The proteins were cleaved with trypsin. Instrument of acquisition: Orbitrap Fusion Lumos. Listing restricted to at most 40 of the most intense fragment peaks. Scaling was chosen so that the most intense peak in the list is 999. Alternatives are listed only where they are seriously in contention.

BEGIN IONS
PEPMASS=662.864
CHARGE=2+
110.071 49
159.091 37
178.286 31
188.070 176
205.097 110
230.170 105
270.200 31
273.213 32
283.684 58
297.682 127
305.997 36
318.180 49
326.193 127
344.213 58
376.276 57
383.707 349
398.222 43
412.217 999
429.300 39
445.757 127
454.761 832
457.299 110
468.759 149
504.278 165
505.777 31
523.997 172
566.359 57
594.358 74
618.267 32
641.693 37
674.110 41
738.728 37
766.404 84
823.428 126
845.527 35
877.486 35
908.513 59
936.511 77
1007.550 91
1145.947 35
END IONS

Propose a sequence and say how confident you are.
(+229.16)-NLHGDGIALW
Estimated confidence: high, 90%
Alternatives: (+229.16)-NLHGDGLAIW (very low, 5%)
These differ only by I and L, which have the same mass.

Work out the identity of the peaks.
205.097	y1
318.180	y2
344.213	b1
457.299	b2
594.358	b3
766.404	b5
383.707	b5²⁺
823.428	b6
412.217	b6²⁺
936.511	b7
468.759	b7²⁺
1007.550	b8
504.278	b8²⁺
429.300	a2
566.359	a3
908.513	a7
110.071	immonium H
159.091	immonium W
230.170	intact tag

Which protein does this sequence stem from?
Vesicular integral-membrane protein VIP36 (LMAN2, P49256), residues 127 to 136 (not unique: other genes encoding it, 3).

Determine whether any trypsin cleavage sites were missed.
It has none.

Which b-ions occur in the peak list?
b1, b2, b3, b5, b6, b7 and b8.

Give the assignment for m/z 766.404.
The ion observed at m/z 766.404 is b5. It represents the first 5 residues (NLHGD), charge 1+.